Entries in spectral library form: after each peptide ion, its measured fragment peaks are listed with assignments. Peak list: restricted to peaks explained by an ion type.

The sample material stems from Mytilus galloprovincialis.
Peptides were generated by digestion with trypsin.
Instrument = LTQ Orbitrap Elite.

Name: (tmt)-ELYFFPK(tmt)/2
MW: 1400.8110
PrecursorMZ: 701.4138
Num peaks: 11
120.081 130 F immonium
230.171 999 tag ion
331.219 233 a1
359.214 592 b1
376.276 400 y1
472.299 373 b2
473.329 703 y2
607.369 280 a3
620.405 208 y3
635.363 567 b3
782.433 527 b4
How sure: high

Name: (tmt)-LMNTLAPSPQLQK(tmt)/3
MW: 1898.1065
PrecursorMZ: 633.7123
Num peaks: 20
230.171 365 tag ion
315.261 142 a1
343.256 232 b1
376.276 344 y1
474.297 240 b2
504.335 421 y2
560.342 86 a3
588.337 341 b3
617.420 653 y3
661.393 213 a4
671.378 127 b4-H2O
689.386 999 b4
728.456 184 y4-NH3
745.478 98 y4
774.475 128 a5
802.468 634 b5
842.531 226 y5
845.514 121 a6
873.508 367 b6
929.567 135 y6
How sure: very high

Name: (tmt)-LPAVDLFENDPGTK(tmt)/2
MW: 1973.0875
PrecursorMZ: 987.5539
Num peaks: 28
120.081 49 F immonium
230.170 999 tag ion
268.165 42 int. PAV
286.138 20 int. AVD
315.259 332 a1
328.186 18 int. VDL
343.254 321 b1
376.275 104 y1
383.192 161 int. PAVD
440.307 42 b2
477.324 36 y2
483.349 27 a3
496.276 33 int. PAVDL
506.186 12 int. FEND
511.342 84 b3
534.344 62 y3
582.416 20 a4
610.414 65 b4
613.385 52 y4-H2O
631.396 681 y4
725.439 175 b5
746.426 38 y5
838.518 26 b6
860.462 21 y6
957.599 26 a7
985.593 18 b7
1136.582 23 y8
1343.708 21 b10
How sure: very high

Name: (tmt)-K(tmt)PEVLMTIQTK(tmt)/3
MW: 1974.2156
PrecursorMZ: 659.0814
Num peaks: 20
101.071 54 Q immonium
104.053 62 M immonium
230.170 999 tag ion
294.219 66 b1++
376.276 324 y1
477.324 420 y2
513.343 63 b5++
559.432 94 a1
578.859 45 b6++
587.430 229 b1
588.355 97 y3-NH3
605.383 504 y3
620.385 49 b7-H2O++
718.466 150 y4
813.528 52 b3
819.515 205 y5
884.602 78 a4
912.596 154 b4
950.555 81 y6
1388.795 99 y10
How sure: very high

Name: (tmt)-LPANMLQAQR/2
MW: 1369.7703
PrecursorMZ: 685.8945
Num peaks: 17
158.092 53 y1-NH3
175.119 221 y1
230.170 999 tag ion
283.139 198 int. PAN
286.151 32 y2-NH3
315.258 375 a1
343.253 208 b1
374.216 29 y3
414.181 109 int. PANM
502.272 58 y4
527.267 72 int. PANML
625.386 112 b4
655.322 33 int. PANMLQ
756.427 115 b5
869.505 42 b6
931.473 157 y8
1028.529 667 y9
How sure: very high